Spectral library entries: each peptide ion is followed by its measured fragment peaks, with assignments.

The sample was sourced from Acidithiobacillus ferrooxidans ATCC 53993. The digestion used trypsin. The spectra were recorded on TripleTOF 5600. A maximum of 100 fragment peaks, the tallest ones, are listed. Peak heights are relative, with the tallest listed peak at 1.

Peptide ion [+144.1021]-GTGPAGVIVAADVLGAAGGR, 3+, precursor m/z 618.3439
(110.071) 0.23
(120.077) 0.30
(143.116) 0.14
(145.109) 0.53 (tag ion)
(169.122) 0.20
(175.117) 0.29 (y1)
(228.159) 0.19
(245.115) 0.13
(246.154) 0.14
(258.122) 0.18
(268.144) 0.14
(286.158) 0.13
(291.217) 0.38
(297.168) 0.15
(301.195) 0.70
(303.173) 0.20 (b2)
(325.188) 0.24
(357.190) 0.24
(360.201) 0.21 (b3)
(367.189) 0.19
(374.250) 0.52
(386.270) 0.20
(402.244) 1.00
(404.280) 0.19
(416.231) 0.21
(417.232) 0.23
(458.282) 0.16
(475.276) 0.17
(488.259) 0.42 (y6)
(500.283) 0.25
(501.272) 0.11
(515.305) 0.69
(524.264) 0.16
(528.293) 0.19 (b5)
(529.315) 0.15
(532.284) 0.15
(556.341) 0.34
(557.332) 0.16
(565.332) 0.15
(572.344) 0.17
(573.324) 0.14
(579.287) 0.26
(583.299) 0.55
(585.313) 0.73 (b6)
(589.278) 0.14
(598.365) 0.69
(599.360) 0.28
(601.343) 0.42 (y7)
(609.359) 0.14
(616.370) 0.24
(652.341) 0.15
(654.359) 0.17
(656.384) 0.16 (a7)
(658.352) 0.17
(665.365) 0.18
(671.384) 0.17
(675.372) 0.36
(682.363) 0.29
(684.378) 0.78 (b7)
(686.365) 0.12
(693.328) 0.39
(700.398) 0.42 (y8)
(703.348) 0.12
(710.395) 0.13
(712.373) 0.11
(715.406) 0.12
(717.391) 0.12
(720.373) 0.12
(724.419) 0.14
(729.405) 0.12
(731.375) 0.11
(740.422) 0.11
(742.399) 0.11
(757.409) 0.26
(758.390) 0.11
(768.438) 0.15
(774.432) 0.28
(784.377) 0.20
(795.448) 0.26
(797.462) 0.35 (b8)
(807.429) 0.14
(812.457) 0.14
(815.417) 0.28
(828.459) 0.17
(832.427) 0.13
(838.437) 0.13
(841.452) 0.12
(845.452) 0.16
(855.460) 0.17
(855.483) 0.16
(881.482) 0.27
(886.473) 0.39 (y10)
(896.478) 0.12
(902.510) 0.13
(936.492) 0.12
(957.526) 0.19 (y11)
(1056.573) 0.15 (y12)
(1098.632) 0.55
(1100.636) 0.19
(1642.847) 0.16
P(correct): 99%

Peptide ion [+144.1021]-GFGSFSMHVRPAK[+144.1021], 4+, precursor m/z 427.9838
(103.056) 0.08
(110.072) 0.35 (immonium H)
(120.081) 0.65 (immonium F)
(141.001) 0.77
(145.112) 0.10
(158.027) 1.00
(164.115) 0.07
(174.140) 0.10
(175.123) 0.10
(202.132) 0.25 (b1)
(209.142) 0.15 (internal HV-CO)
(214.091) 0.51
(215.092) 0.58
(237.135) 0.13 (internal HV)
(239.154) 0.14
(252.089) 0.07
(269.110) 0.16 (internal MH)
(291.216) 0.46 (y1)
(315.205) 0.08
(321.202) 0.30 (a2)
(326.178) 0.11
(338.129) 0.14
(349.203) 0.32 (b2)
(356.135) 0.10
(357.737) 0.12 (y5++)
(358.204) 0.12
(362.250) 0.27 (y2)
(388.250) 0.10
(406.224) 0.45 (b3)
(459.305) 0.68 (y3)
(465.261) 0.23 (a4)
(475.241) 0.50 (b4-H2O)
(491.339) 0.11
(493.252) 0.35 (b4)
(508.299) 0.07
(520.318) 0.05
(532.330) 0.07
(555.338) 0.04
(570.349) 0.05
(580.372) 0.04
(583.325) 0.07
(588.287) 0.06
(594.301) 0.07
(598.380) 0.26 (y4-NH3)
(612.322) 0.15
(615.410) 0.04 (y4)
(622.310) 0.05 (b5-H2O)
(623.313) 0.08
(641.321) 0.04
(697.460) 0.07 (y5-NH3)
(707.429) 0.12
(709.333) 0.06 (b6-H2O)
(710.367) 0.08
(714.469) 0.08 (y5)
(716.454) 0.03
(727.390) 0.05
(728.356) 0.02
(734.403) 0.03
(791.477) 0.02
(793.404) 0.03
(797.415) 0.05
(834.515) 0.09 (y6-NH3)
(835.455) 0.02
(838.456) 0.07
(839.495) 0.03
(851.535) 0.25 (y6)
(851.544) 0.07
(906.446) 0.02
(907.496) 0.02
(909.488) 0.02
(925.512) 0.11
(945.507) 0.01
(955.484) 0.01
(982.558) 0.14 (y7)
(1013.474) 0.01
(1038.512) 0.01
(1069.611) 0.17 (y8)
(1069.677) 0.01
(1072.584) 0.01
(1083.521) 0.01
(1110.619) 0.01
(1150.586) 0.01
(1216.584) 0.01
(1360.745) 0.05 (y11)
(1465.629) 0.01
P(correct): 99%

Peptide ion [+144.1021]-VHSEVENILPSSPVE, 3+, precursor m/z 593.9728
(102.056) 0.07 (immonium E)
(110.073) 0.12 (immonium H)
(130.053) 0.07
(136.077) 0.08
(145.110) 0.13 (tag ion)
(148.060) 0.13 (y1)
(163.117) 0.08
(167.084) 0.11
(169.131) 0.17
(175.111) 0.09
(197.127) 0.11
(216.152) 0.07
(226.106) 0.13
(228.148) 0.07
(236.107) 0.10
(247.125) 0.08 (y2)
(254.116) 0.20
(280.173) 0.09
(291.215) 0.10
(344.180) 0.16 (y3)
(357.169) 0.06
(372.229) 0.06
(381.244) 0.20 (b2)
(386.212) 0.06
(399.227) 0.07
(412.267) 0.07
(413.221) 0.17 (b6++)
(431.217) 0.08 (y4)
(450.238) 0.13
(456.238) 0.07
(461.273) 0.08
(468.263) 0.13 (b3)
(477.221) 0.07
(485.264) 0.09
(511.333) 0.10
(513.291) 0.05
(530.300) 0.05
(535.262) 0.06
(544.287) 0.06
(550.307) 0.07
(569.310) 0.11
(570.346) 0.04
(575.280) 0.08
(579.300) 0.17 (b4-H2O)
(582.249) 0.07
(584.262) 0.05
(597.310) 0.76 (b4)
(615.345) 0.09
(623.338) 0.06 (b10-NH3++)
(633.322) 0.05
(648.358) 0.07
(649.345) 0.04
(659.373) 0.05
(668.372) 0.07
(668.394) 0.08
(677.319) 0.06
(678.321) 0.08
(680.333) 0.07
(685.387) 0.05
(696.374) 0.13
(696.377) 0.42 (b5)
(713.385) 0.03
(721.359) 0.06
(722.382) 0.03
(728.374) 0.05 (y7)
(759.427) 0.05
(764.394) 0.06
(785.462) 0.04
(797.421) 0.05 (a6)
(800.375) 0.03
(802.398) 0.04
(807.399) 0.05 (b6-H2O)
(809.397) 0.05
(817.392) 0.05
(825.428) 0.50 (b6)
(833.413) 0.04
(845.409) 0.07
(848.441) 0.04
(857.440) 0.07
(876.472) 0.05
(894.448) 0.04
(911.470) 0.11 (a7)
(921.430) 0.15
(937.450) 0.04
(938.462) 0.05
(939.458) 1.00
(939.468) 0.49 (b7)
(940.412) 0.09
(967.509) 0.08
(1000.486) 0.03
(1007.491) 0.04
(1007.575) 0.06
(1023.622) 0.09
(1024.540) 0.12
(1034.523) 0.07 (b8-H2O)
(1052.548) 0.20 (b8)
(1052.551) 0.36
(1147.577) 0.07
(1148.607) 0.04 (b9-NH3)
(1165.623) 0.16 (b9)
P(correct): 99%

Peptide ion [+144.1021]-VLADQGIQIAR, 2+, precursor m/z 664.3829
(110.072) 0.13
(145.111) 0.28
(175.124) 0.11
(176.121) 0.10
(216.179) 0.19 (a1)
(228.186) 0.13
(244.178) 0.35 (b1)
(246.162) 0.11
(260.129) 0.17
(291.219) 0.27
(299.155) 0.16
(301.154) 0.13
(329.188) 0.13
(357.260) 0.14 (b2)
(372.214) 0.14
(386.230) 0.12
(388.263) 0.21
(404.301) 0.19
(414.224) 0.11
(485.257) 0.14
(503.317) 0.15
(533.275) 0.09
(543.325) 0.31 (b4)
(560.323) 0.11
(563.231) 0.09
(589.334) 0.11
(601.415) 0.10
(627.281) 0.10
(629.355) 0.10
(631.361) 0.14
(643.383) 0.21
(654.375) 0.15
(655.354) 0.07
(657.399) 0.18 (y6)
(671.329) 0.14
(682.299) 0.10
(688.435) 0.17
(695.388) 0.11
(710.346) 0.09
(721.337) 0.14
(724.406) 0.10
(728.397) 0.23 (b6)
(729.448) 0.08
(747.405) 0.09
(747.453) 0.11
(753.373) 0.11
(759.440) 0.21
(764.365) 0.11
(768.442) 0.24 (y7-NH3)
(775.457) 0.16
(777.455) 0.12
(779.394) 0.10
(783.334) 0.11
(785.458) 0.77 (y7)
(787.489) 0.28
(836.467) 0.09
(840.436) 0.14
(853.469) 0.25
(854.451) 0.10
(857.562) 0.12
(883.471) 0.11 (y8-NH3)
(900.491) 0.50 (y8)
(910.468) 0.10
(911.448) 0.06
(914.397) 0.07
(915.485) 0.09
(931.446) 0.07
(932.468) 0.09
(937.522) 0.07
(944.471) 0.08
(953.501) 0.17 (y9-H2O)
(961.521) 0.08
(968.448) 0.07
(969.554) 0.14 (b8)
(971.524) 0.62 (y9)
(983.540) 0.11
(1001.552) 0.13
(1008.538) 0.10
(1066.503) 0.15
(1067.557) 0.07
(1070.685) 0.10
(1084.609) 0.84 (y10)
(1119.582) 0.07
(1133.660) 0.12
(1165.572) 0.10
(1183.679) 0.99
(1327.760) 1.00
(1329.571) 0.03
(1340.746) 0.03
(1361.693) 0.07
(1400.596) 0.03
(1482.611) 0.03
(1529.816) 0.03
(1630.799) 0.03
(1763.773) 0.04
P(correct): 99%